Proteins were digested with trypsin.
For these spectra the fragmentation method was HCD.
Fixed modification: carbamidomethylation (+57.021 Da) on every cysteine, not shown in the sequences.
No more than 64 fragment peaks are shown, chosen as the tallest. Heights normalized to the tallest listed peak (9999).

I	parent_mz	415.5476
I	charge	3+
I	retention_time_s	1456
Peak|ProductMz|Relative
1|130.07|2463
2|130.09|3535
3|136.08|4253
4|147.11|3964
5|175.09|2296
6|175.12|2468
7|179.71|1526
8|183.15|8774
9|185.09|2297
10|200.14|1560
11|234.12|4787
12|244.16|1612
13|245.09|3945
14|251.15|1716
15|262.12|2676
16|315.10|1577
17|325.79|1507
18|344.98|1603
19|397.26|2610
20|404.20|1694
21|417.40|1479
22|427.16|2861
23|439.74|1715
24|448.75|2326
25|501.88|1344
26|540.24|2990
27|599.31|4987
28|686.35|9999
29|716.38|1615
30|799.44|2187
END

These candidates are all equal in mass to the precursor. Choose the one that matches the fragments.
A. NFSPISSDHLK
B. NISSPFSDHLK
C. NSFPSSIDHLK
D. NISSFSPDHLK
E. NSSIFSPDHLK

Choice A (NFSPISSDHLK). Matched fragment ions of the b and y series: 7 for A, 3 for B, 4 for C, 2 for D and 2 for E.

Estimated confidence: very strong
Matched peaks:
130.09: y1-NH3
147.11: y1
185.09: int(SP)
234.12: a2
245.09: b2-NH3
251.15: int(HL)
262.12: b2
397.26: y3
439.74: y8-H2O(2+)
448.75: y8(2+)
599.31: y5
686.35: y6
799.44: y7